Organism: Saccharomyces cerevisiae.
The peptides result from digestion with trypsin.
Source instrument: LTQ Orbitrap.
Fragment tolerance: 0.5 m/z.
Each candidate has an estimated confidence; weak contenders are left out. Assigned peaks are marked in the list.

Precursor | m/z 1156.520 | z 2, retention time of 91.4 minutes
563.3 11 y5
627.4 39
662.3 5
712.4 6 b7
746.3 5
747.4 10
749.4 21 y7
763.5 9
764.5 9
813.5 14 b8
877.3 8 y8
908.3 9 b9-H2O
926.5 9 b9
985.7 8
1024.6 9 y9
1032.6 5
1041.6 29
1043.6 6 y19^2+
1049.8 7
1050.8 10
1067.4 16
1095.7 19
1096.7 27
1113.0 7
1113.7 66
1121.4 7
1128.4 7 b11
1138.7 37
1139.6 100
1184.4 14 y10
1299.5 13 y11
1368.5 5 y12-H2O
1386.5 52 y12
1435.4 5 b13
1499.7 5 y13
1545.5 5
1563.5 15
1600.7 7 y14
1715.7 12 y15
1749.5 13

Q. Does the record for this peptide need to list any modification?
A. Affirmative: carbamidomethylation on C12.

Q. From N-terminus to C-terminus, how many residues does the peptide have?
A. Residues: 21.

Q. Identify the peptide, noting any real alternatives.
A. IIDAAIDTISDC[Carbamidomethyl]FQGEGTDDR
Confidence: 99%

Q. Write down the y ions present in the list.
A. y5, y7, y8, y9, y10, y11, y12, y13, y14, y15 and y19.